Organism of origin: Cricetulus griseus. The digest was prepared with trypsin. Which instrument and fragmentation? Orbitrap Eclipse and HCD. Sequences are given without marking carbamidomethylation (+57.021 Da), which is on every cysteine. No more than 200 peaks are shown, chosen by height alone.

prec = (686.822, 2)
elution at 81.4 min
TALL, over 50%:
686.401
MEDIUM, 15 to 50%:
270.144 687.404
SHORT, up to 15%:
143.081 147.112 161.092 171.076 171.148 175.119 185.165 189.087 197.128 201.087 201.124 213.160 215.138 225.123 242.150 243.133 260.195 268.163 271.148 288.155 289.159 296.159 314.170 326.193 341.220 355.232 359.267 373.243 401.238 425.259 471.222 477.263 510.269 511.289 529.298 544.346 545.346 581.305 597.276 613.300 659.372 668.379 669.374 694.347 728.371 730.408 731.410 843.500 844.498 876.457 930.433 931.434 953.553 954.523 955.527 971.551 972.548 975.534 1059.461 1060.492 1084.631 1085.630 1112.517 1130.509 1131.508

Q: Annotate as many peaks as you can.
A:
175.119 → y1 +R
510.269 → y4 +STF
581.305 → y5 +A
728.371 → y6 +F
930.433 → y8 +SD
1059.461 → y9 +E
1130.509 → y10 +A
243.133 → b2 +EL
314.170 → b3 +A
1112.517 → y10-H2O
613.300 → y11-H2O^2
225.123 → b2-H2O
296.159 → b3-H2O
215.138 → a2
931.434 → y8+i
1131.508 → y10+i

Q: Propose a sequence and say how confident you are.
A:
- ELAESDFASTFR (confidence 0.99)
Another precursor seems to contribute: STVIQLADGQVLK [z=2] - y1 147.112, b2 189.087, y2 260.195, b3 288.155, y3 359.267, b4 401.238, b5 529.298, y5 544.346, y6 659.372, y7 730.408, y9 971.551, y10 1084.631